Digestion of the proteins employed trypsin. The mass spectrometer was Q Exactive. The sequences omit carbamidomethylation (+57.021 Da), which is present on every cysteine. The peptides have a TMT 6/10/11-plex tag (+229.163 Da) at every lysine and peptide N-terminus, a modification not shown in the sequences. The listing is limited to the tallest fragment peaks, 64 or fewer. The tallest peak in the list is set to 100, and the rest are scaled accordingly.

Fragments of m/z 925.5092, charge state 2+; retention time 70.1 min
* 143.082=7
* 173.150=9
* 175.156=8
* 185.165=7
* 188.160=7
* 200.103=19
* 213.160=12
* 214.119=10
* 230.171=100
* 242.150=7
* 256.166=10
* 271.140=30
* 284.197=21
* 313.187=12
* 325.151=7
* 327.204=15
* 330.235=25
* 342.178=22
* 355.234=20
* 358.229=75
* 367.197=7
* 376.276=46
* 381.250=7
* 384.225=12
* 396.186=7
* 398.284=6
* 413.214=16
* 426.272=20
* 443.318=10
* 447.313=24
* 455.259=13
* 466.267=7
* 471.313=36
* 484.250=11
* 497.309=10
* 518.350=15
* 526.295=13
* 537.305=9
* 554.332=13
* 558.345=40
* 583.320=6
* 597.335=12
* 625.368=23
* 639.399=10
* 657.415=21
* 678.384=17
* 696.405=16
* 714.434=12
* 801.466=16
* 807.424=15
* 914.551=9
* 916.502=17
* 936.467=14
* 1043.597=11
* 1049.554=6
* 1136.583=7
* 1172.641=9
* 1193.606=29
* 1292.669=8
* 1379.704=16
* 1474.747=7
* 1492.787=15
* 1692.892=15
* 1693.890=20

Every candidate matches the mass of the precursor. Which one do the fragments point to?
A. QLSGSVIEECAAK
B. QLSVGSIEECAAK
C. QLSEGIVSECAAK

B, peptide QLSVGSIEECAAK. Matched b and y ion counts: 18 for A, 22 for B and 14 for C.

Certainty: 99%
Assignments: {"y1": 376.276, "y2": 447.313, "y3": 518.350, "y4": 678.384, "y5": 807.424, "y6": 936.467, "y7": 1049.554, "y8": 1136.583, "y9": 1193.606, "y10": 1292.669, "y11": 1379.704, "y12": 1492.787, "b1": 358.229, "b2": 471.313, "b3": 558.345, "b4": 657.415, "b5": 714.434, "b6": 801.466, "b7": 914.551, "b8": 1043.597, "b9": 1172.641, "b12": 1474.747, "b4-H2O": 639.399, "a1": 330.235, "a2": 443.318, "parent-H2O^2": 916.502, "internal-AA": 143.082, "tag ion": 230.171}